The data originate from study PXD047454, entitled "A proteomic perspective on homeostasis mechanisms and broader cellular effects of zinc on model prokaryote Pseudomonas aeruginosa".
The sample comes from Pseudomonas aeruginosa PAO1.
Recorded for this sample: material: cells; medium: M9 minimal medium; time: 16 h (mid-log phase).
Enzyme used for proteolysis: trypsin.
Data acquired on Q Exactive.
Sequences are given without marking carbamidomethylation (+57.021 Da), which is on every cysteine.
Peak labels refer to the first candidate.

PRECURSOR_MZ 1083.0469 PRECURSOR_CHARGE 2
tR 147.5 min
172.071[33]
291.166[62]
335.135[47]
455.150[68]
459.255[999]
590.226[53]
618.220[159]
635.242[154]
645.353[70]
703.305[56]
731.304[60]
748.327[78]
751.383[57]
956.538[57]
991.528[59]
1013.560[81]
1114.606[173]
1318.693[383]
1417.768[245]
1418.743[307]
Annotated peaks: 172.071 int(GN), 291.166 y3+, 335.135 int(GNY), 455.150 b5-NH3+, 459.255 y5+, 618.220 b6-NH3+, 635.242 b6+, 645.353 y7+, 731.304 b7-NH3+, 748.327 b7+, 956.538 y10+, 1013.560 y11+, 1114.606 y12+, 1318.693 y14+, 1417.768 y15+
Best candidate: DGQGNYIVGFTGPTLSVPAGSK
Confidence in the match: very likely
Modifications: none | Monoisotopic mass: 2164.0800 Da | Backbone bonds with an ion: 9 of 21 | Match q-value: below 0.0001 | From protein: Membrane protein insertase YidC (yidC, Q9HT06) | Location: 316-337 | Precursor neutral mass: 2164.079 Da